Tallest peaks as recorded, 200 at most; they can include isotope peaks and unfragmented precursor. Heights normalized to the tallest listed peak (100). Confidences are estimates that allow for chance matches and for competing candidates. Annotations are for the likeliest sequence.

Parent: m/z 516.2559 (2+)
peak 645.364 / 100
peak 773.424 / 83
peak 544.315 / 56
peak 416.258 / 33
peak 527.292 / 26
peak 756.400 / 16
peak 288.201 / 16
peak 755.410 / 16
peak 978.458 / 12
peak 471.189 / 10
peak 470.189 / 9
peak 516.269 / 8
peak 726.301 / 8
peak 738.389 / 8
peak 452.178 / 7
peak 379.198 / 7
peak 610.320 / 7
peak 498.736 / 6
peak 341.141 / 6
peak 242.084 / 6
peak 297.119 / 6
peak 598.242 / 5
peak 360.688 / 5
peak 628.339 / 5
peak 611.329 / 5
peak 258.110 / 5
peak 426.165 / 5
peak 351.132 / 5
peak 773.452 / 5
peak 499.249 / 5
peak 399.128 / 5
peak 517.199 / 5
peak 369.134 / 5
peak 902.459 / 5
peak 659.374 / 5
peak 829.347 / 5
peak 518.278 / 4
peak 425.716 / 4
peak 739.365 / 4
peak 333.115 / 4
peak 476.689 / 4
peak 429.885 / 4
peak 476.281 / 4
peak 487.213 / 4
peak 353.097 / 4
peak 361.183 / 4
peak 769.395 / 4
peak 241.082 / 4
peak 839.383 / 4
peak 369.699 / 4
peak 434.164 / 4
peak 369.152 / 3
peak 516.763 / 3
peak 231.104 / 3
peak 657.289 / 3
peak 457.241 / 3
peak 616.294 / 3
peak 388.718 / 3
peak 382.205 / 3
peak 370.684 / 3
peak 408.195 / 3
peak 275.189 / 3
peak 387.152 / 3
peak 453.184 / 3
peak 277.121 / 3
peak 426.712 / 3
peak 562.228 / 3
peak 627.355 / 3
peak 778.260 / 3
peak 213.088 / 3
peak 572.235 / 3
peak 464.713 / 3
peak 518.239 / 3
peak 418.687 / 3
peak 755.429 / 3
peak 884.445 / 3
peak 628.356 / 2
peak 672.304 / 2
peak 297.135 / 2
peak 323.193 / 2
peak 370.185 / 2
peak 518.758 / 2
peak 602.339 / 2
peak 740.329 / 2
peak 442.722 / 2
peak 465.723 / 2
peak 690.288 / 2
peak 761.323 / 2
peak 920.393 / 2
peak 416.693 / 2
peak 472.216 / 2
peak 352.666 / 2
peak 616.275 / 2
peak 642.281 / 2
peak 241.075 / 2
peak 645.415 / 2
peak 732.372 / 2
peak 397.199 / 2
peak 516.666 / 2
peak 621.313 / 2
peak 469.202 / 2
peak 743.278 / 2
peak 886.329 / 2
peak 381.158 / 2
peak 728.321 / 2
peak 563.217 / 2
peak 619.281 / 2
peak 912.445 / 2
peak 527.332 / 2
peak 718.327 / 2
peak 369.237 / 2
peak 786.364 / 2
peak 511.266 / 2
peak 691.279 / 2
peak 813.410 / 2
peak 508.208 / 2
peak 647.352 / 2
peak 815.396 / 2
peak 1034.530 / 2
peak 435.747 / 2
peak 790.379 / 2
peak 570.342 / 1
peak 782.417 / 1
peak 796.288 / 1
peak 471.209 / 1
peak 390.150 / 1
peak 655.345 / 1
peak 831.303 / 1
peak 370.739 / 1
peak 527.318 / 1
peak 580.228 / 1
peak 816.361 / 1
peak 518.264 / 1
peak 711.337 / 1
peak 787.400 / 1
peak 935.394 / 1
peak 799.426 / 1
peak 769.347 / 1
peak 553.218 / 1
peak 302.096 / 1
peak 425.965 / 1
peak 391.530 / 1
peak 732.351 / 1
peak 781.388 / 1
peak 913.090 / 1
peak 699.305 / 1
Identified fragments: 288.201 [y2 +IR], 416.258 [y3 +Q], 544.315 [y4 +Q], 645.364 [y5 +T], 773.424 [y6 +Q], 902.459 [y7 +E], 387.152 [b3 +EEQ], 527.292 [y4-NH3], 627.355 [y5-H2O], 628.339 [y5-NH3], 755.410 [y6-H2O], 756.400 [y6-NH3], 884.445 [y7-H2O], 442.722 [y7-H2O²⁺], 241.082 [b2-H2O], 369.134 [b3-H2O], 470.189 [b4-H2O], 598.242 [b5-H2O], 726.301 [b6-H2O], 839.383 [b7-H2O], 487.213 [int EQTQ]
Proposed peptide: EEQTQQIR (confidence 99%)
Molecular formula: C41H70N14O17 | Precursor error: -6.9 ppm | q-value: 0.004 | Specificity: one end was not made by the enzyme

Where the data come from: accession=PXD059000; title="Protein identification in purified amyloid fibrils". Organism(s): Mus musculus. Recorded for this sample: health: AL amyloidosis; material: heart; extract: purified amyloid fibrils. The protease used was trypsin. What were the spectra measured on? timsTOF Pro 2.